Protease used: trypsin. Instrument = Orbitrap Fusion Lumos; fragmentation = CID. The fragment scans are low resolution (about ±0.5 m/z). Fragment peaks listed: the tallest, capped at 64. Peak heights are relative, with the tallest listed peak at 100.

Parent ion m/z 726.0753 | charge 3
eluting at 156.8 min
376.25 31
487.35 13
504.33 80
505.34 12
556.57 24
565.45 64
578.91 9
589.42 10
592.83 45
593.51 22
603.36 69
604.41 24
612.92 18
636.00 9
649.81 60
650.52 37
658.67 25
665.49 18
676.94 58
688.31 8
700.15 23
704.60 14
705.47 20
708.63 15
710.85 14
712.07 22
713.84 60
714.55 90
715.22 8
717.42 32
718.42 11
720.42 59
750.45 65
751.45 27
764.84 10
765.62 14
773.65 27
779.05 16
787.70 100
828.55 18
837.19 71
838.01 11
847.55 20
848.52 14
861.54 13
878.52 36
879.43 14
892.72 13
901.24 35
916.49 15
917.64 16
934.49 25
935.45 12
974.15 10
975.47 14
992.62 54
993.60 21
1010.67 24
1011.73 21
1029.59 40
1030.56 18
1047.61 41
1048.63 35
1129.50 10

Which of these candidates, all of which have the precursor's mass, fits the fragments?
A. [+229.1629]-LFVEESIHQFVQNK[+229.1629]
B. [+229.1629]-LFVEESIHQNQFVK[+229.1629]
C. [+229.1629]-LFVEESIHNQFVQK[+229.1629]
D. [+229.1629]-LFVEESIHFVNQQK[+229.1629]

Choice C ([+229.1629]-LFVEESIHNQFVQK[+229.1629]). Ion types: b and y; matched: 14 for A, 15 for B, 21 for C and 15 for D.

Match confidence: 0.99
What each peak is: y1 (376.25) | y2 (504.33) | y2 iso1 (505.34) | y7++ (565.45) | b3 (589.42) | b8++ (592.83) | y3 (603.36) | y3 iso1 (604.41) | b9++ (649.81) | y9++ (665.49) | b10++ (713.84) | precursor-H2O+++ (720.42) | y4 (750.45) | y4 iso1 (751.45) | b11++ (787.70) | b12++ (837.19) | b5 (847.55) | b5 iso1 (848.52) | y5 (878.52) | y5 iso1 (879.43) | b13++ (901.24) | b6-H2O (916.49) | y13++ (917.64) | b6 (934.49) | b6 iso1 (935.45) | y6 (992.62) | y6 iso1 (993.60) | b7 (1047.61) | b7 iso1 (1048.63)